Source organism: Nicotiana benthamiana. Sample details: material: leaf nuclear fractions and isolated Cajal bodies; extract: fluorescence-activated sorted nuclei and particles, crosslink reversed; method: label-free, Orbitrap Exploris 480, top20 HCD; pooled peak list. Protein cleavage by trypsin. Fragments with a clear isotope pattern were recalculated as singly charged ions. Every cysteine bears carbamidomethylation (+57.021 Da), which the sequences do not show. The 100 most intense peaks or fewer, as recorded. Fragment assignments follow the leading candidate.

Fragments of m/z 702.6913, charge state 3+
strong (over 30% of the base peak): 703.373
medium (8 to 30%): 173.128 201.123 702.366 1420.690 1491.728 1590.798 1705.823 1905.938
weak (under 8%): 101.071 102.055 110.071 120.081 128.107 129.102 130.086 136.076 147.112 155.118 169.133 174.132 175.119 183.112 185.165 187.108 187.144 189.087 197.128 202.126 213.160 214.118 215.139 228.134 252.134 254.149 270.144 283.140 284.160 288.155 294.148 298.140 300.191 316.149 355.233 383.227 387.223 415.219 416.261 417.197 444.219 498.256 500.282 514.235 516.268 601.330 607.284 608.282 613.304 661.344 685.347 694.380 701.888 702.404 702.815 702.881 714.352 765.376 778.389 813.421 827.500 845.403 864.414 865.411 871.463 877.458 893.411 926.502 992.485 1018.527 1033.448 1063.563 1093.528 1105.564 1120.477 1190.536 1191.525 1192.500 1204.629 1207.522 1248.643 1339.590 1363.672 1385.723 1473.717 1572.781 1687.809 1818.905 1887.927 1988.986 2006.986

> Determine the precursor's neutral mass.
From (m/z − 1.00728) × 3 we get 2105.052 Da.

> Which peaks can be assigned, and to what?
- y(1), 175.119
- y(4), 514.235
- y(5), 613.304
- y(6), 714.352
- y(7), 813.421
- y(8), 926.502
- y(9), 1063.563
- y(11), 1248.643
- y(12), 1363.672
- y(13), 1420.690
- y(14), 1491.728
- y(15), 1590.798
- y(16), 1705.823
- y(17), 1818.905
- y(18), 1905.938
- y(19), 2006.986
- b(2), 201.123
- b(3), 288.155
- b(5), 516.268
- y(14)-H2O, 1473.717
- y(15)-H2O, 1572.781
- y(16)-H2O, 1687.809
- y(18)-H2O, 1887.927
- y(19)-H2O, 1988.986
- b(2)-H2O, 183.112
- b(3)-H2O, 270.144
- b(4)-H2O, 383.227
- b(5)-H2O, 498.256
- a(2), 173.128
- internal-IV-CO, 185.165
- internal-VS, 187.108
- internal-TS, 189.087
- internal-IV, 213.160
- internal-VAG, 228.134
- internal-SLD-H2O, 298.140
- internal-VTV, 300.191
- internal-SLD, 316.149
- internal-VTVS, 387.223
- internal-SLDV, 415.219
- internal-TSLD, 417.197
- Q immonium, 101.071
- H immonium, 110.071
- a(2)+i, 174.132
- b(2)+i, 202.126

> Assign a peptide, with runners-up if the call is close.
VTSLDVAGDGQHIVTVSHDR (confidence 99%)

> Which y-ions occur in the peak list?
y1, y4, y5, y6, y7, y8, y9, y11, y12, y13, y14, y15, y16, y17, y18 and y19.

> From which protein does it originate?
U4/U6 small nuclear ribonucleoprotein PRP4-like protein (LOC104233160, A0A1U7XEB7, Nicotiana sylvestris), residues 538 to 557 (shared; other genes: 1).